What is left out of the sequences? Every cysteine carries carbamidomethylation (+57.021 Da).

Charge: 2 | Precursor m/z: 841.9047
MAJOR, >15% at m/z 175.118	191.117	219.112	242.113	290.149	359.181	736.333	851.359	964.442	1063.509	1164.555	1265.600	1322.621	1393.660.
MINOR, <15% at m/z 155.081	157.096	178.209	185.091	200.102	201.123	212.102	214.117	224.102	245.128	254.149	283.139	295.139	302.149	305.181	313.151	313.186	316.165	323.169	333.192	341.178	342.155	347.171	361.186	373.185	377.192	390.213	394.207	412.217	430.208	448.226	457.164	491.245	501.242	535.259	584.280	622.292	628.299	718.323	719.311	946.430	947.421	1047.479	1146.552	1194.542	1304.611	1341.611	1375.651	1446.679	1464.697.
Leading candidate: FAAAGTTVIDNSSAW(ox)R (confidence 0.90)
Molecular formula: C73H111N21O25
Monoisotopic mass: 1681.8060 Da
Share of listed intensity explained: 79%
Cleavages seen: 14 of 15
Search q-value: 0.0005
Source protein: Aspartate-semialdehyde dehydrogenase (asd, A5FKA9)
Organism: Flavobacterium johnsoniae
Neutral mass: 1681.795 Da
Stretches of unproven order: F1-A2
Ions assigned: 175.118 is y1 | 191.117 is a2 | 200.102 is int(AAG) | 201.123 is int(TV) | 214.117 is int(AAA) | 219.112 is b2 | 290.149 is b3 | 333.192 is a4 | 359.181 is y2-H2O | 361.186 is b4 | 377.192 is y2 | 448.226 is y3 | 501.242 is b6-H2O | 535.259 is y4 | 622.292 is y5 | 718.323 is y6-H2O | 719.311 is y6-NH3 | 736.333 is y6 | 851.359 is y7 | 946.430 is y8-H2O | 947.421 is y8-NH3 | 964.442 is y8 | 1063.509 is y9 | 1146.552 is y10-H2O | 1164.555 is y10 | 1265.600 is y11 | 1304.611 is y12-H2O | 1322.621 is y12 | 1375.651 is y13-H2O | 1393.660 is y13 | 1446.679 is y14-H2O | 1464.697 is y14

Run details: Sample origin: Flavobacterium johnsoniae UW101. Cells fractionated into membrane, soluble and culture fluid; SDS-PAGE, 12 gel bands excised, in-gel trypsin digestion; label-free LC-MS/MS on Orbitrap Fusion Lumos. Conditions of this sample: strain: UW101; material: soluble fraction; extract: SDS-PAGE gel bands, trypsin digest. The proteins underwent trypsin digestion. Instrument | Orbitrap Fusion Lumos.